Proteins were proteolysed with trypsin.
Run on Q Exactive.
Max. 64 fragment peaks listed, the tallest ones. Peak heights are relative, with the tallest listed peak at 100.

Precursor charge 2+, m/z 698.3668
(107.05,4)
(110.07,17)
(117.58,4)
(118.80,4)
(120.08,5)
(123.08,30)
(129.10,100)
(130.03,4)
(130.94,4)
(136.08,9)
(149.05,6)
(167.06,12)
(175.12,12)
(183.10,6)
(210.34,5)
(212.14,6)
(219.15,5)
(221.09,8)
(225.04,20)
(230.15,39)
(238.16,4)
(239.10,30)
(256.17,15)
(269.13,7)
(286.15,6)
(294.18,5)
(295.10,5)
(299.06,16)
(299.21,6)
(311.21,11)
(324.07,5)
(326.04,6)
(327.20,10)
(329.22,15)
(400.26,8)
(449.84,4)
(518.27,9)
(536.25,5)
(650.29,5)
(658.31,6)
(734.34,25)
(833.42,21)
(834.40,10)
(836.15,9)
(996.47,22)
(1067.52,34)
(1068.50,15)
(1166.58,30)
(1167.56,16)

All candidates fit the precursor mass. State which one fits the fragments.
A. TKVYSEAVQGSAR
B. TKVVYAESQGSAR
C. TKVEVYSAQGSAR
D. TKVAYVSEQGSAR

Answer: D
Compare the matched b and y ions: 6 for A, 7 for B, 6 for C and 10 for D.

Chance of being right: 0.99
Peak assignments: 175.12 is y1, 518.27 is y5, 734.34 is y7, 833.42 is y8, 996.47 is y9, 1067.52 is y10, 1166.58 is y11, 230.15 is b2, 329.22 is b3, 400.26 is b4, 212.14 is b2-H2O, 311.21 is b3-H2O, 299.21 is KVA internal, 136.08 is immonium Y